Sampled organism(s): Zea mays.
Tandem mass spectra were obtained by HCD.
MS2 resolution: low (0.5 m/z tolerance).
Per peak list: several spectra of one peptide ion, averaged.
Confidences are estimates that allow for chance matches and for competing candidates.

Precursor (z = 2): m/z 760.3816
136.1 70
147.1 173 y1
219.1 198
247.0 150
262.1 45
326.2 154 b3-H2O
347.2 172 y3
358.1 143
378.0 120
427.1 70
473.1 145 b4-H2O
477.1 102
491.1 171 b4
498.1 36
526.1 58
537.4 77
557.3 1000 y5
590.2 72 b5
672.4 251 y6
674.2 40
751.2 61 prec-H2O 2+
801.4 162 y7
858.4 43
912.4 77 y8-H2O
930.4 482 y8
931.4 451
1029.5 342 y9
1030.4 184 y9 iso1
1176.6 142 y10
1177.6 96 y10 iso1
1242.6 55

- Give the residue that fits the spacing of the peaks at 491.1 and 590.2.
  Observed 99.1, residue mass 99.1, matched to valine (V).

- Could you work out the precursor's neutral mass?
  Applying (m/z − 1.00728) × 2 yields 1518.749 Da.

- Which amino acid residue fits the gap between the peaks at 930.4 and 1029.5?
  The gap equals 99.1 and corresponds to valine (V), which has a residue mass of 99.1.

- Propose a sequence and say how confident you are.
  ITEM(+15.99)VEEDPLTVK
ID confidence: near certain

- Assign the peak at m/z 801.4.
  The ion observed at m/z 801.4 is y7. It represents the last 7 residues (EDPLTVK), charge 1+.

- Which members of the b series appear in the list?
  b4 and b5.

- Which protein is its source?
  Lon protease homolog, mitochondrial (LON2, P93648), residues 193 to 205.

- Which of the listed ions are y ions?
  y1, y3, y5, y6, y7, y8, y9 and y10.